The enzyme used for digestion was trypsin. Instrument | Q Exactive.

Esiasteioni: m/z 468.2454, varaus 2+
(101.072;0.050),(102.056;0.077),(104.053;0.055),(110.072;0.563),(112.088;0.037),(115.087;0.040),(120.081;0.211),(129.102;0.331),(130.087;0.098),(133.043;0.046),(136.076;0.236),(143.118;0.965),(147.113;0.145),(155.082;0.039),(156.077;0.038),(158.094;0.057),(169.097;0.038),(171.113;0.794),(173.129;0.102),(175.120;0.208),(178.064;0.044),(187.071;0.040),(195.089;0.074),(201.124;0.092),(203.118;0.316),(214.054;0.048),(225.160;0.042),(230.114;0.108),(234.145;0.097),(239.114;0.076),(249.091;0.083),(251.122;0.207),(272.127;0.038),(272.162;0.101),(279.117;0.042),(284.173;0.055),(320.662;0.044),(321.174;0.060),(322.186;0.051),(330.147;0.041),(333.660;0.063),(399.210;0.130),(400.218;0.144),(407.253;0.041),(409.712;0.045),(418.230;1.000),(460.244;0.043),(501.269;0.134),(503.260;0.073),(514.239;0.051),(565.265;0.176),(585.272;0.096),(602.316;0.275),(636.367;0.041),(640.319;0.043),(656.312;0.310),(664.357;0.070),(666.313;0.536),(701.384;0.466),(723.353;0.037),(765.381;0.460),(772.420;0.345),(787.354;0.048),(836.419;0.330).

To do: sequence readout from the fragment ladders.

With m/z 468.2454 and charge 2+, the precursor has a neutral mass of 934.476 Da.

y series, read from the C-terminus, starting from water plus a proton (19.018):
y1 147.113: +128.095 = K
y2 234.145: +87.032 = S
y3 321.174: +87.029 = S
y4 418.230: +97.056 = P
y5 565.265: +147.035 = M(+15.99)
y6 666.313: +101.048 = T
y7 765.381: +99.068 = V
y8 836.419: +71.038 = A
Spacing between the final y ion and MH+: 99.06 = V

For the matched peptide, VAVTM(ox)PSSK, the calculated mass is 934.479 Da.

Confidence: 90%
Fragment annotation: Imm-M at 104.053; y(1)-H2O+ at 129.102; y(1)-NH3+ at 130.087; a(2)+ at 143.118; y(1)+ at 147.113; b(2)+ at 171.113; int VT-CO at 173.129; int VT at 201.124; y(2)+ at 234.145; int TM(ox) at 249.091; int PSS at 272.127; int AVT at 272.162; y(3)+ at 321.174; y(6)++ at 333.660; y(4)-H2O+ at 400.218; y(8)-H2O++ at 409.712; y(4)+ at 418.230; y(5)-CH4SO+ at 501.269; y(5)+ at 565.265; y(6)-CH4SO+ at 602.316; y(6)+ at 666.313; y(7)-CH4SO+ at 701.384; y(7)+ at 765.381; y(8)-CH4SO+ at 772.420; y(8)+ at 836.419